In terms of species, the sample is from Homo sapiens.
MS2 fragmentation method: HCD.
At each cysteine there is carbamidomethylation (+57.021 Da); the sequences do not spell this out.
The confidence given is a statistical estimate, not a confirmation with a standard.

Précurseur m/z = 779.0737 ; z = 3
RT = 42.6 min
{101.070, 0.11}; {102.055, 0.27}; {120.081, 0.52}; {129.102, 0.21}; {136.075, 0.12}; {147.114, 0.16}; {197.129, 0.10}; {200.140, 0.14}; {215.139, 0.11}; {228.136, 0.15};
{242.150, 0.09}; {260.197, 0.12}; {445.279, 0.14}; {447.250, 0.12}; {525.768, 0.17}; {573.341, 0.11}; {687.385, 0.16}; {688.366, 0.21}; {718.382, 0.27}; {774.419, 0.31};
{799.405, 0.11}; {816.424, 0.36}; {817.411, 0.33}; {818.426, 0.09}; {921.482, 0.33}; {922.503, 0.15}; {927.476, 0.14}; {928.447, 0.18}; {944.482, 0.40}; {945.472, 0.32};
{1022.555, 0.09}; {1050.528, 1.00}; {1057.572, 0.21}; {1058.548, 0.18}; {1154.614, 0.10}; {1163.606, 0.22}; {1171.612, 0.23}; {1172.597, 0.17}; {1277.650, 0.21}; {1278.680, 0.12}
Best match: KPTVGSFGFEINLQENQNALK selected as M+1
Match probability: 0.75
Competing matches: KPTVGSFGFEINLQEN[Deamidated]QNALK - 0.10
Organism: Homo sapiens
Precursor neutral mass: 2334.199 Da (M+1 peak)
Peaks accounted for for the leading candidate: 101.070 = imm Q, 102.055 = imm E, 120.081 = imm F, 129.102 = y(1)-H2O, 147.114 = y(1), 200.140 = internal IN-CO, 228.136 = internal IN, 242.150 = b(5) 2+, 260.197 = y(2), 445.279 = y(4), 525.768 = b(10) 2+, 573.341 = y(5), 687.385 = y(6), 774.419 = b(8), 799.405 = y(7)-NH3, 816.424 = y(7), 921.482 = b(9), 944.482 = y(8), 945.472 = b(17) 2+, 1050.528 = b(10), 1057.572 = y(9), 1163.606 = b(11), 1171.612 = y(10), 1277.650 = b(12)